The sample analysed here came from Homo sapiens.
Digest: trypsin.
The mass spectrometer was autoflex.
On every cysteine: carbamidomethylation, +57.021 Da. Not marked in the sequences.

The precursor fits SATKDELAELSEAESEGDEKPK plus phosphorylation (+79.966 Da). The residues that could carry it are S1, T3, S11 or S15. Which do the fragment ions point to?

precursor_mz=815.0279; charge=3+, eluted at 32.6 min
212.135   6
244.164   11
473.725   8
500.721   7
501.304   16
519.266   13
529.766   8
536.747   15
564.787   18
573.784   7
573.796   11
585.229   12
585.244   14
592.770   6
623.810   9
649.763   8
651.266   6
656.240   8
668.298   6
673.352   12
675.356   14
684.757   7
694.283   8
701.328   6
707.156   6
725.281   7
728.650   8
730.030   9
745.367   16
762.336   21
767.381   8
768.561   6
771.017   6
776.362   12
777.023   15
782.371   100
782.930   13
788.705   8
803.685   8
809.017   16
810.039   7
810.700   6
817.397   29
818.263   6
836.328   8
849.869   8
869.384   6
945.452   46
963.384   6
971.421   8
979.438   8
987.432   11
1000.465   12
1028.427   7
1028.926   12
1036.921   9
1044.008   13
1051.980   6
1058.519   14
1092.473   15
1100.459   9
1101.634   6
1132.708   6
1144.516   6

The site is S15, and the peptide is written SATKDELAELSEAES[+79.9663]EGDEKPK. Placement on S15 fits y10++ at 585.244 and y11++ at 649.763; placement on S11 does not. The modification must be on S15, not on T3, to fit b7 at 745.367, b9 at 945.452 and y19++ at 1092.473. Ion(s) b7 at 745.367, b9 at 945.452 and y19++ at 1092.473: match for S15, no match for S1.

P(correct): 90%
Lower-ranked matches: SATKDELAELS[+79.9663]EAESEGDEKPK, 5%
Identified fragments (best match): 244.164 y2, 501.304 y4, 529.766 b10++, 585.244 y10++, 649.763 y11++, 673.352 y6, 684.757 y12-NH3++, 745.367 b7, 762.336 y20+++, 782.371 p-H3PO4+++, 809.017 p-H2O+++, 849.869 y15++, 945.452 b9, 963.384 b18-NH3++, 979.438 y18-H3PO4++, 987.432 b19-H3PO4++, 1000.465 y9-H3PO4, 1028.427 y18++, 1028.926 y18++ isotope, 1058.519 b10, 1092.473 y19++, 1100.459 b20++